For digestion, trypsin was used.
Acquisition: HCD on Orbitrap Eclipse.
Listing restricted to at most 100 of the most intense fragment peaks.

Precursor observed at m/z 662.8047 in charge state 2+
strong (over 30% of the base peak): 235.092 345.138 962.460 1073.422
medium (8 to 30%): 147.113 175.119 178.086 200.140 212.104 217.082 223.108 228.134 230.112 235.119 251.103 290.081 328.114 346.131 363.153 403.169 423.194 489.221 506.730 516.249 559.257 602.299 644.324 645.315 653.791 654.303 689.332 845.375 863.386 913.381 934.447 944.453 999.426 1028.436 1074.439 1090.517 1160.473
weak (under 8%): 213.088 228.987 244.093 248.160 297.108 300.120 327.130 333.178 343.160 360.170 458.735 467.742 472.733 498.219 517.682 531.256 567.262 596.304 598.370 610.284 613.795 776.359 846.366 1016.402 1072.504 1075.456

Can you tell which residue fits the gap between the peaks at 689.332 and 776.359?
A residue mass of 87.032, that of serine (S), matches the observed gap of 87.027.

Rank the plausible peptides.
AKC[Carbamidomethyl]ELSSSVQTD
Reliability: confident
Close rivals: none

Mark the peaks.
y2+	235.092
y3+	363.153
b2+	200.140
b3+	360.170
b4+	489.221
b5+	602.299
b6+	689.332
b7+	776.359
b8+	863.386
b9+	962.460
b10+	1090.517
y2-H2O+	217.082
y3-H2O+	345.138
y3-NH3+	346.131
b8-H2O+	845.375
b8-NH3+	846.366
b8-H2O++	423.194
b9-H2O+	944.453
b9-H2O++	472.733
b10-H2O+	1072.504
precursor-H2O++	653.791
precursor-NH3++	654.303
internal-QT-H2O	212.104
internal-VQ	228.134
internal-QT	230.112
internal-C[Carbamidomethyl]E	290.081
internal-KC[Carbamidomethyl]EL	531.256